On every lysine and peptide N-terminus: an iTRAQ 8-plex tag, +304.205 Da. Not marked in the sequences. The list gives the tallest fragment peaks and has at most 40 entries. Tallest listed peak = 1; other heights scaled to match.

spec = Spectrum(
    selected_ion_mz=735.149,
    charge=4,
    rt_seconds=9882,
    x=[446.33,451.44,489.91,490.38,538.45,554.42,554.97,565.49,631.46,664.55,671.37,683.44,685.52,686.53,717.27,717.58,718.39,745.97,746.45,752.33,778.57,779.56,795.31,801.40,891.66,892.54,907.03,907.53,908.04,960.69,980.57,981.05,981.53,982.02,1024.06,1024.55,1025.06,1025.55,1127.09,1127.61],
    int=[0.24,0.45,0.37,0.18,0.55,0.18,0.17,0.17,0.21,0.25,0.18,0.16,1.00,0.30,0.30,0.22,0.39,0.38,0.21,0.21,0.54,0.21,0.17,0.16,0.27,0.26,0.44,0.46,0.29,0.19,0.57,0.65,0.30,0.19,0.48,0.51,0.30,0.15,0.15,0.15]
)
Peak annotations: 451.44 is y1; 538.45 is y2; 565.49 is b2; 664.55 is b3; 671.37 is b10^2+; 685.52 is y3; 686.53 is y3 13C; 778.57 is b5; 779.56 is b5 13C; 891.66 is b6; 907.03 is y13^2+; 960.69 is b7-18; 980.57 is y14^2+; 1024.06 is y15^2+; 1127.09 is b18^2+
Suggested sequence: LFVGGLSFDTNEQALEQVFSK
Estimated confidence: fairly confident, 90%
Close rivals: none
Modifications: only the fixed ones
Chemical formula: C120[13C]14H209N31[15N]2O40
Matched intensity: 46%
Bond coverage: 10 of 20
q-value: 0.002
Species: Rattus norvegicus
Order not shown by the fragments: L1-F2, D9-T10, N11-V18

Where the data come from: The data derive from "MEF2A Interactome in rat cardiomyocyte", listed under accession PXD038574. The biological material was derived from Rattus norvegicus. The sample: strain: Sprague Dawley; material: primary neonatal cardiomyocytes; treatment: anti-Flag immunoprecipitation; medium: DMEM/F12 with 10% fetal bovine serum; mixed conditions: 3 Flag-MEF2A transfected and 3 non-transfected control IPs. Protein cleavage by trypsin. Fragmentation: CID; instrument: Orbitrap Fusion. Fragment masses are of low resolution, good to about 0.5 m/z.